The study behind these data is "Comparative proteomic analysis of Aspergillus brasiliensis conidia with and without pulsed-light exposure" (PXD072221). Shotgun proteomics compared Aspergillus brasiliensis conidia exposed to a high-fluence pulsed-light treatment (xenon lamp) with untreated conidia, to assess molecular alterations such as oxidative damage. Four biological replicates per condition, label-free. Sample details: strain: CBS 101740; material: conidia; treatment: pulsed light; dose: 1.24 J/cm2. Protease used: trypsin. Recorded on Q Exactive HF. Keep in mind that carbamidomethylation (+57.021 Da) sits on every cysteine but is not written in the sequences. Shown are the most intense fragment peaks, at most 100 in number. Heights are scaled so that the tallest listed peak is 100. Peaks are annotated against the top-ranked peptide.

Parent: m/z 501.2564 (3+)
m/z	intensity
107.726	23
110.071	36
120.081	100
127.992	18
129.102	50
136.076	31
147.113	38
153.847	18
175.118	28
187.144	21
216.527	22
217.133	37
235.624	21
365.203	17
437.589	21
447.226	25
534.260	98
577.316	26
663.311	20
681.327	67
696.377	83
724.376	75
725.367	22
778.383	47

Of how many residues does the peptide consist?
Number of residues: 13.

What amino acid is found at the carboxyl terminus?
It is arginine (R).

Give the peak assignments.
immonium F 120.081
y5 534.260
a6 696.377
b6 724.376
y6 681.327
y7 778.383
immonium Y 136.076
y1 175.118
b5 577.316
y4 447.226
y6-18 663.311

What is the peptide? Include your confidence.
YRVGTFPFSANSR (0.99)

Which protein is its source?
Dihydrolipoyl dehydrogenase (ASPBRDRAFT_195411, A0A1L9UMB4), residues 422 to 434.